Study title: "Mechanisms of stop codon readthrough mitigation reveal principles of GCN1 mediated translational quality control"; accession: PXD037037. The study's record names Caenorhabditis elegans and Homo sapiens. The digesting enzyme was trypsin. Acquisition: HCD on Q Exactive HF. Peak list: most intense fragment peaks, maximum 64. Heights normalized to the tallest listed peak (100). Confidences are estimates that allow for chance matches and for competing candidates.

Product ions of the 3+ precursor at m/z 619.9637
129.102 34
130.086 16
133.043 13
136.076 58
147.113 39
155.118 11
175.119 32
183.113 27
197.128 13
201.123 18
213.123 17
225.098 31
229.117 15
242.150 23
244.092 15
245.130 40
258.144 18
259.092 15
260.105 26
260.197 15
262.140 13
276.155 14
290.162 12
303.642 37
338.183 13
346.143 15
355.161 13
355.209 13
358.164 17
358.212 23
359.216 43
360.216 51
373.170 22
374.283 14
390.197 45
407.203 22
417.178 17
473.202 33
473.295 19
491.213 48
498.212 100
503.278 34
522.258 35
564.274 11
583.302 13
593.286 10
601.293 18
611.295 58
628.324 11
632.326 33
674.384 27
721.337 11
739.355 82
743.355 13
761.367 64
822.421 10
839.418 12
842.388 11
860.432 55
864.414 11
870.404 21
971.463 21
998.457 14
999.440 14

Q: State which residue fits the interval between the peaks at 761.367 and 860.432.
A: Peak-to-peak difference 99.065; matches valine (V), residue mass 99.068.

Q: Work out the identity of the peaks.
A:
y1: 147.113
y2: 276.155
y3: 390.197
y4: 503.278
y5: 632.326
y6: 761.367
y7: 860.432
b2: 225.098
b3: 338.183
b4: 498.212
b5: 611.295
b6: 739.355
b7: 870.404
b8: 998.457
y1-H2O: 129.102
y1-NH3: 130.086
y2-H2O: 258.144
y3-NH3: 373.170
y6-H2O: 743.355
y8-NH3: 971.463
b5-H2O: 593.286
b6-H2O: 721.337
b8-NH3++: 491.213
a5: 583.302
SL-H2O internal: 183.113
SL internal: 201.123
VE internal: 229.117
LQ internal: 242.150
NE internal: 244.092
EE internal: 259.092
QM internal: 260.105
imm. C(cam): 133.043

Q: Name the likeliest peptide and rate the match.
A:
1) HSLC[+57.0215]LQMQVEELNEK 99%

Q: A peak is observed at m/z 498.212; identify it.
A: m/z 498.212 corresponds to b4, i.e. the first 4 residues (HSLC), charge 1+.

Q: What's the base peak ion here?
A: The ion b4 accounts for m/z 498.212: the first 4 residues (HSLC), charge 1+.

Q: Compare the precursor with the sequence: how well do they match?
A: The computed m/z is 619.9660; the error is therefore -3.7 ppm.